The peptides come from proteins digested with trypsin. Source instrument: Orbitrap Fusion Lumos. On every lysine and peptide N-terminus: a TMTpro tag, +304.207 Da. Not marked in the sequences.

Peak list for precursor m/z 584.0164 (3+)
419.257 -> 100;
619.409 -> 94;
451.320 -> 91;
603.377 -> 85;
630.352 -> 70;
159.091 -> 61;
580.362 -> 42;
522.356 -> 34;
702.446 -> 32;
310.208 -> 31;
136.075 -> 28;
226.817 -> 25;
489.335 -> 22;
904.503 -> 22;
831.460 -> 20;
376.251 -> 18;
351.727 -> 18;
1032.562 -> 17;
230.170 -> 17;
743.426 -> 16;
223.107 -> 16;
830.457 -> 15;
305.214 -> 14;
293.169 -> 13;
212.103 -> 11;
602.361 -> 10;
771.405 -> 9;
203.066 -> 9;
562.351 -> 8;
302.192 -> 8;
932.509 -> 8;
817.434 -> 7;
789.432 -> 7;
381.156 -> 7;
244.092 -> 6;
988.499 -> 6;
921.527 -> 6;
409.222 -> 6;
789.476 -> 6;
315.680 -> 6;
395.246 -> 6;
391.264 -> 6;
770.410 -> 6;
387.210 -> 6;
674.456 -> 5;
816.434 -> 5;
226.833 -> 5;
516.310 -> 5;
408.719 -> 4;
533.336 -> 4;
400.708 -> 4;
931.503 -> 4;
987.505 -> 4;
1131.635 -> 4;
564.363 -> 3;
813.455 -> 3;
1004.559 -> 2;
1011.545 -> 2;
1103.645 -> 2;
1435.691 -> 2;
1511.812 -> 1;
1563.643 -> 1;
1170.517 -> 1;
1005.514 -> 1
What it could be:
1. AINVSDQVPAK | 99%
Precursor error: -0.5 ppm
Share of listed intensity explained: 44%
Backbone bonds with an ion: 10 of 10
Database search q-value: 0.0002
Order taken from the database: none
Fragment ions:
  451.32 y1
  522.36 y2
  619.41 y3
  310.21 y3^2+
  376.25 b1
  489.34 b2
  603.38 b3
  702.45 b4
  789.48 b5
  904.50 b6
  1032.56 b7
  1131.64 b8
  674.46 a4
  203.07 internal SD
  244.09 internal DQ
  305.21 tag ion